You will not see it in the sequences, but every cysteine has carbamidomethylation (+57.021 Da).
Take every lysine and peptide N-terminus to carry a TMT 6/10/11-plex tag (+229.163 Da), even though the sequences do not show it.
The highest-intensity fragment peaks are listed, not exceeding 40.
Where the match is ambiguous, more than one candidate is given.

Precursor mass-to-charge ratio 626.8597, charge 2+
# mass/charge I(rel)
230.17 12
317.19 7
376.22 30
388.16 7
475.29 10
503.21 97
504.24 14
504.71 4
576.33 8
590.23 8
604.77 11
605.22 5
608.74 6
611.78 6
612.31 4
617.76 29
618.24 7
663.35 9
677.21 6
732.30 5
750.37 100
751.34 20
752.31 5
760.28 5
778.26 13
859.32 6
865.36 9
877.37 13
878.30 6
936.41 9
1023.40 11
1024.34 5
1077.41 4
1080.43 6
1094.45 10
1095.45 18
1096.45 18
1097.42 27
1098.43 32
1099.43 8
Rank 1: SADSSTVK, secure, 99%
Monoisotopic mass: 1251.7076 Da; Mass error: -2.2 ppm; Observed mass: 1251.705 Da; Stretches of unproven order: none
Matched peaks: 317.19 = b1 | 376.22 = y1 | 388.16 = b2 | 475.29 = y2 | 503.21 = b3 | 504.24 = b3 isotope | 576.33 = y3 | 590.23 = b4 | 617.76 = precursor-18(2+) | 663.35 = y4 | 677.21 = b5 | 732.30 = y5-18 | 750.37 = y5 | 751.34 = y5 isotope | 760.28 = b6-18 | 778.26 = b6 | 859.32 = b7-18 | 865.36 = y6 | 877.37 = b7 | 878.30 = b7 isotope | 936.41 = y7

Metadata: Organisms in this study: Homo sapiens and Bos taurus. Sample conditions: strain: MM.1S; material: cultured cells; extract: tryptic peptides, high-pH reversed-phase fraction; fraction: 8. The protease used was trypsin. MS/MS on Orbitrap Fusion Lumos, fragmentation by CID. Fragments were measured at unit resolution, so match them within 0.5 m/z.